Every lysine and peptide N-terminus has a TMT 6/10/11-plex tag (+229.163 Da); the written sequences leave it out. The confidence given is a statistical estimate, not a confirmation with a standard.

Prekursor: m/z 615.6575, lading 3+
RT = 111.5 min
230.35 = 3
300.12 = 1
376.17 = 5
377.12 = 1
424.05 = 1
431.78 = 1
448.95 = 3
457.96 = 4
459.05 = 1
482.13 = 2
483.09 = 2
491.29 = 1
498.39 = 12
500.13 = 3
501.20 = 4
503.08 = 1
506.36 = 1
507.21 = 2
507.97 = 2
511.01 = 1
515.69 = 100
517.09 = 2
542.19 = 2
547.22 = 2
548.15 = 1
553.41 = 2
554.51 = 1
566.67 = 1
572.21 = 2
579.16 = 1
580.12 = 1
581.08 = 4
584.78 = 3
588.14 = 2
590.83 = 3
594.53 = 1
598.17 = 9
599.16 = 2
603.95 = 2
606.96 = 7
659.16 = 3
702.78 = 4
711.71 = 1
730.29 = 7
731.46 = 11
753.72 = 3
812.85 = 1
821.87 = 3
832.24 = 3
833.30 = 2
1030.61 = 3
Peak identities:
- y6, 598.17
- y8 +FS, 832.24
- b8-H2O^2+, 498.39
- y6 isotope, 599.16
Hits:
  ALQSLATVFSSSGYQG, 85%
Modifications: only the fixed ones | Explained intensity: 11% | Species: Homo sapiens | Cleavage: one end was not made by the enzyme | Order taken from the database: A1-V8, F9-S10, S11-G16

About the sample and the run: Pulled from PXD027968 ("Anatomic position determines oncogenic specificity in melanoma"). The specimen is from Homo sapiens. Sample conditions: strain: WM3918; material: melanoma cells; genotype: CRKL overexpression; extract: anti-V5 immunoprecipitation; multiplexed groups: V5-tagged CRKL bait (6 replicates) and untagged CRKL control (5 replicates). Protein cleavage by trypsin. Instrument: Orbitrap Fusion Lumos (fragmentation by CID). MS2 resolution: low (0.5 m/z tolerance).